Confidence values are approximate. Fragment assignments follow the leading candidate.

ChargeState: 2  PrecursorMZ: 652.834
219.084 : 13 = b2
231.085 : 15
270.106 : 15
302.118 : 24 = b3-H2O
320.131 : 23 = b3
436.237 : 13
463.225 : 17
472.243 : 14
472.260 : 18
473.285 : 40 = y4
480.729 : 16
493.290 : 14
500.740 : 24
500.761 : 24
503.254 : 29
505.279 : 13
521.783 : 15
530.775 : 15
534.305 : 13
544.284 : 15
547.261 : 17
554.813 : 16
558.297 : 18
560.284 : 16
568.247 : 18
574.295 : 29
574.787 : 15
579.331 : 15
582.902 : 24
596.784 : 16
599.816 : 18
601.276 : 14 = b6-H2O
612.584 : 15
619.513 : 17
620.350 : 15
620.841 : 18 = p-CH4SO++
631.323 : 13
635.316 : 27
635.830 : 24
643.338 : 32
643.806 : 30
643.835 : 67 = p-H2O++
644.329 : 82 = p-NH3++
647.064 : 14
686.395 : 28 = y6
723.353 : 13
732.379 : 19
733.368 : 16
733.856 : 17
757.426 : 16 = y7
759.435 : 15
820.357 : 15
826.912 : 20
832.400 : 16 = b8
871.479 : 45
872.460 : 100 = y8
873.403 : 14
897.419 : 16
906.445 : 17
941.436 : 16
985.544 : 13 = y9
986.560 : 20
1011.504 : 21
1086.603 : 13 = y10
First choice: M(ox)ATLN(deam)ANVQVAR [very weak, 30%]
Neutral mass: 1303.653 Da

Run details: The material is from Bos taurus. Conditions of this sample: material: feces; setting: rewilded free-ranging herd, forest and coastal foraging; extract: microbial cell protein, in-gel tryptic digest. Enzymatic digestion was performed using trypsin. Analysis was carried out on timsTOF Pro.